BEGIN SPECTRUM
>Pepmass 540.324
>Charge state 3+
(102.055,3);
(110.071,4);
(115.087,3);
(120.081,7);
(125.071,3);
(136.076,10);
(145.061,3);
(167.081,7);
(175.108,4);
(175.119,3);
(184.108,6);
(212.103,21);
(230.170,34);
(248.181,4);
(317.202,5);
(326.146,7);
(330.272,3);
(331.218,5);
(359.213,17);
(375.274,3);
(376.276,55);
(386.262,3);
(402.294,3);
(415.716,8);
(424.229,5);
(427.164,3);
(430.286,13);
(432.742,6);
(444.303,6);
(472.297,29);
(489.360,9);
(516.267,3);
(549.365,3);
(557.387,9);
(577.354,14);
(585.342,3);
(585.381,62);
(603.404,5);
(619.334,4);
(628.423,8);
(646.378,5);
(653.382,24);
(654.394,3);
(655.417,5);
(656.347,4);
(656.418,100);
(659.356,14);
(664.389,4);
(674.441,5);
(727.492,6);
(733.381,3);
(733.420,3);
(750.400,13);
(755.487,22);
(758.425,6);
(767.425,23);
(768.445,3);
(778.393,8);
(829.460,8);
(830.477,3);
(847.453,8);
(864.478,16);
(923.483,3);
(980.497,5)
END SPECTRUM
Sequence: (tmt)-ELLAVPNNYK(tmt)
P(correct): 99%
Also possible: -
Mods: a TMT 6/10/11-plex tag on the N-terminus and a TMT 6/10/11-plex tag on K10; Share of listed intensity explained: 71%; Observed mass: 1617.950 Da
Peak labels:
- b4, 656.418
- b3, 585.381
- y1, 376.276
- whole tag, 230.170
- b2, 472.297
- y3, 653.382
- y4, 767.425
- b5, 755.487
- PN internal, 212.103
- b1, 359.213
- y5, 864.478
- y4-NH3, 750.400
- imm(Y), 136.076
- a3, 557.387
- y5-NH3, 847.453
- a4, 628.423
- PNN internal, 326.146
- a2, 444.303
- a5, 727.492
- PN-CO internal, 184.108
- y5²⁺, 432.742
- y5-NH3²⁺, 424.229
- a1, 331.218
- imm(E), 102.055

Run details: The sample was obtained from Rattus norvegicus. Experimental condition: strain: INS-1E; material: cell lysate; medium: Krebs-Ringer bicarbonate HEPES buffer; multiplexed conditions: high glucose 16.7 mM and low glucose 2.5 mM at 5, 30 and 60 min. Enzyme: trypsin. MS instrument: LTQ Orbitrap Elite.